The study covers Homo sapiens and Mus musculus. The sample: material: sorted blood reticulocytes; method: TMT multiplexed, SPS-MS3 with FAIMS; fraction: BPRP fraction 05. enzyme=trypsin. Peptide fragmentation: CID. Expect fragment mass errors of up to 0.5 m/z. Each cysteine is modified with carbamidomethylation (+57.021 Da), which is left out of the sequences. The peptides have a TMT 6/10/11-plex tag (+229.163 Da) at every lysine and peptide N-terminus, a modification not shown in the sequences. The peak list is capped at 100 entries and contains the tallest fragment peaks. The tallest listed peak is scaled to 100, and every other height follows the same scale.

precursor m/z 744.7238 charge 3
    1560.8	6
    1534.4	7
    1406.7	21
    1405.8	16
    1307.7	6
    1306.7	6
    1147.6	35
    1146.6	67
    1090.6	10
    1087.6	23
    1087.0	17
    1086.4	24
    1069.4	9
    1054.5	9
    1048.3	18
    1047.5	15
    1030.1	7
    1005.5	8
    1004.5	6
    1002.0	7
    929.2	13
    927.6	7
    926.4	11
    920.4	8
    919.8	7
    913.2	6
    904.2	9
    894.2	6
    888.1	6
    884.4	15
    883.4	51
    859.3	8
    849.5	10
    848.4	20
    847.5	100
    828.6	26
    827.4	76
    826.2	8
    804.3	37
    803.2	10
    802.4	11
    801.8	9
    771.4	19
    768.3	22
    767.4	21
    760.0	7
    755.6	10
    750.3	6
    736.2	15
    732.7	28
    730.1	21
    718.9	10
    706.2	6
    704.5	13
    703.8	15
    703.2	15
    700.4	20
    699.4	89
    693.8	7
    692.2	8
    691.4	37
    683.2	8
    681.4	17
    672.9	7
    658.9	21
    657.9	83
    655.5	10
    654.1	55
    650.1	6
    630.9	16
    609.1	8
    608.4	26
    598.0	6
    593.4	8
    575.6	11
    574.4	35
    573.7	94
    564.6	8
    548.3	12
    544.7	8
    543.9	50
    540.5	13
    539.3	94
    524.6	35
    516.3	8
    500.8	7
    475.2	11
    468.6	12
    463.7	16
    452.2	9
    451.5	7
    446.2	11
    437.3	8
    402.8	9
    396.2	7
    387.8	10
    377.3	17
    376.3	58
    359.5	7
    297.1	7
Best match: FSNILDQVCVQCYK - very high, 99%
Formula: C93[13C]8H160N22[15N]2O28S2
Monoisotopic mass: 2231.1484 Da
Precursor error: +0.5 ppm
Bonds covered: 9 of 13
Species: Mus musculus
Residues whose order the peaks leave open: F1-I4, D6-Q7
Annotation: 376.3 [y1] | 446.2 [b2-H2O] | 463.7 [y5(2+)] | 524.6 [b7(2+)] | 539.3 [y2] | 543.9 [y6(2+)] | 573.7 [b8(2+)] | 593.4 [y7(2+)] | 654.1 [b9(2+)] | 681.4 [y3-H2O] | 691.4 [b4] | 692.2 [b4 iso1] | 699.4 [y3] | 700.4 [y3 iso1] | 703.8 [b10(2+)] | 767.4 [b11(2+)] | 771.4 [y10(2+)] | 804.3 [b5] | 827.4 [y4] | 828.6 [y4 iso1] | 847.5 [b12(2+)] | 926.4 [y5] | 929.2 [b13(2+)] | 1047.5 [b7] | 1086.4 [y6] | 1146.6 [b8] | 1147.6 [b8 iso1] | 1306.7 [b9] | 1405.8 [b10]